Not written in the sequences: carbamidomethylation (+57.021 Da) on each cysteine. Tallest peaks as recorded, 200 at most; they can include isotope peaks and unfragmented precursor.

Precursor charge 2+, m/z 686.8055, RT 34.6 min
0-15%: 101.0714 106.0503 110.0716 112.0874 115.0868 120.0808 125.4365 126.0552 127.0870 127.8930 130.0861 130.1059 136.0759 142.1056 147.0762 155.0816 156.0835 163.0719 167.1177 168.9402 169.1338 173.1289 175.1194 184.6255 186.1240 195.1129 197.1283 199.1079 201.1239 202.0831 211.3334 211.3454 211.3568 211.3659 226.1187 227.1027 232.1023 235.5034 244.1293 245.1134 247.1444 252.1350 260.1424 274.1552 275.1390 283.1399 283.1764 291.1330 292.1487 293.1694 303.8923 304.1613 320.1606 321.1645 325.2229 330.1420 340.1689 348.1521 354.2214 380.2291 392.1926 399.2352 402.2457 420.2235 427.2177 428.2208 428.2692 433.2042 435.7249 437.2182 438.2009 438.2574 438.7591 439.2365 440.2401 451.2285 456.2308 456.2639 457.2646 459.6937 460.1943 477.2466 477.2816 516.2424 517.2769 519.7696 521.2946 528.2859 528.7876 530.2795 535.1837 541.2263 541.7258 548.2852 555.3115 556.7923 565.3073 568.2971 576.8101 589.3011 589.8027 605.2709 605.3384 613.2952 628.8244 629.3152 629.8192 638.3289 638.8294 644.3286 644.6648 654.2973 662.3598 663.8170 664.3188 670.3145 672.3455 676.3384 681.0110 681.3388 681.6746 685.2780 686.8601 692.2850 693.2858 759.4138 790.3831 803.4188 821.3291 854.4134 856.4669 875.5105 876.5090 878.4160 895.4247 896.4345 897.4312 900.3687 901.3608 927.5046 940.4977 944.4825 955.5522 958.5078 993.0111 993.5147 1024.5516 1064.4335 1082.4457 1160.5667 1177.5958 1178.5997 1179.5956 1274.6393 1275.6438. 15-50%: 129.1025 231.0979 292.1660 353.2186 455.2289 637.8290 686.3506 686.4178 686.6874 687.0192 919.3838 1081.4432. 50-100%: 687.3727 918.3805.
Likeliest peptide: YKYPEGSDQ(deam)ER
ID confidence: 99%
Not ruled out: nothing close
Modifications: deamidation on Q9 | Calculated monoisotopic mass: 1371.5943 Da | Precursor mass error: +1.6 ppm | Share of listed intensity explained: 30% | Neutral mass: 1371.596 Da | Order not shown by the fragments: G6-D8
Fragment ions:
* 175.1194 = y1 +R
* 304.1613 = y2 +E
* 433.2042 = y3 +Q(deam)
* 692.2850 = y6 +GSD
* 821.3291 = y7 +E
* 918.3805 = y8 +P
* 459.6937 = y8^2
* 1081.4432 = y9 +Y
* 541.2263 = y9^2
* 605.2709 = y10^2 +K
* 292.1660 = b2 +YK
* 455.2289 = b3 +Y
* 900.3687 = y8-H2O
* 901.3608 = y8-NH3
* 274.1552 = b2-H2O
* 275.1390 = b2-NH3
* 437.2182 = b3-H2O
* 438.2009 = b3-NH3
* 112.0874 = imm(R-NH3)
* 136.0759 = imm(Y)
* 293.1694 = b2 13C
* 456.2308 = b3 13C
* 460.1943 = y8^2 13C
* 541.7258 = y9^2 13C
* 693.2858 = y6 13C
* 919.3838 = y8 13C
* 1082.4457 = y9 13C

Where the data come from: Sampled organism(s): Homo sapiens. Experimental condition: material: stimulated saliva; extract: LysC and trypsin digest; method: nano-LC C18 reversed phase, Q Exactive HF, top12 DDA HCD. Protease for the digest: trypsin. Fragmentation technique: HCD.